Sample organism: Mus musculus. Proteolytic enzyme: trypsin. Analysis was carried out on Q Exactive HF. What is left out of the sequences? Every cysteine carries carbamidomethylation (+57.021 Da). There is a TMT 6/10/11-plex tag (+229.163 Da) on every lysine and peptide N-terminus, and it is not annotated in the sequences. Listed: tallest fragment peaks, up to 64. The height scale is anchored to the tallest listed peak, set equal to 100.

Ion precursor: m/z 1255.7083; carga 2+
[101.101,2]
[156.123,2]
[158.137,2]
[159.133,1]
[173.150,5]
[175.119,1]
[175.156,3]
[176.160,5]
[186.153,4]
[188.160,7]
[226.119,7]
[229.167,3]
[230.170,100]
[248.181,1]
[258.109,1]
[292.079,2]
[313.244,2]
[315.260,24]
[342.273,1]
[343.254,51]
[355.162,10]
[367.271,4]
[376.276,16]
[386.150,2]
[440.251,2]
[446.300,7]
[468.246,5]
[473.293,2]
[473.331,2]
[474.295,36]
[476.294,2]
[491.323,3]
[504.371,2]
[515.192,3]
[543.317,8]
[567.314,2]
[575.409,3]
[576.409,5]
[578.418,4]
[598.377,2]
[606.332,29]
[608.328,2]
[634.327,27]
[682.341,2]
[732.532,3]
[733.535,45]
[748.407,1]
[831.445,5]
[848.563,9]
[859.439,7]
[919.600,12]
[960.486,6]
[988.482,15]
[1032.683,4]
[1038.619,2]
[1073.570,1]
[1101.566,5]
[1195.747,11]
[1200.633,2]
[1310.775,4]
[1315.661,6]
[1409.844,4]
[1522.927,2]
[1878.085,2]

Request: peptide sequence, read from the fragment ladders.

Given a precursor m/z of 1255.7083 and a charge of 2+, the neutral mass equals 2509.402 Da.

y ladder, starting at 19.018 for water plus a proton, read from the C-terminus:
y1 376.276: +357.258 = K(+229.16)
y2 733.535: +357.259 = K(+229.16)
y3 848.563: +115.028 = D
y4 919.600: +71.037 = A
y5 1032.683: +113.083 = L/I
y6 1195.747: +163.064 = Y
y7 1310.775: +115.028 = D
y8 1409.844: +99.069 = V
y9 1522.927: +113.083 = L/I
MH+ minus the last y ion: 987.48 = a stretch of undetermined residues

b series, N-terminal end first, starting from the mass of a proton (1.007):
b1 343.254: +342.247 = L/I with the terminal +229.16
b2 474.295: +131.041 = M
b3 634.327: +160.032 = C(+57.02)
b5 859.439: +225.112 = a gap, perhaps P + Q
b6 988.482: +129.043 = E
b7 1101.566: +113.084 = L/I
b8 1200.633: +99.067 = V
b9 1315.661: +115.028 = D

What the steps support is LMC{225.112}ELVDYLADKK; they leave the rest open. I and L are not distinguished.

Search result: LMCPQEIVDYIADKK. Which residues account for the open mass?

- PQ: calculated 225.111, observed 225.112
Peptide mass: 2509.389 Da (calculated).

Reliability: 99%
Peaks accounted for: 226.12 [int(PQ)], 230.17 [tag ion], 258.11 [int(QE)], 292.08 [int(MC)], 315.26 [a1], 343.25 [b1], 355.16 [int(PQE)], 376.28 [y1], 386.15 [int(CPQ)], 446.30 [a2], 468.25 [int(PQEI)], 473.29 [int(DK)], 474.30 [b2], 515.19 [int(CPQE)], 567.31 [int(PQEIV)], 606.33 [a3], 634.33 [b3], 682.34 [int(PQEIVD)], 733.54 [y2], 831.45 [a5], 848.56 [y3], 859.44 [b5], 919.60 [y4], 960.49 [a6], 988.48 [b6], 1032.68 [y5], 1073.57 [a7], 1101.57 [b7], 1195.75 [y6], 1200.63 [b8], 1310.78 [y7], 1315.66 [b9], 1409.84 [y8], 1522.93 [y9]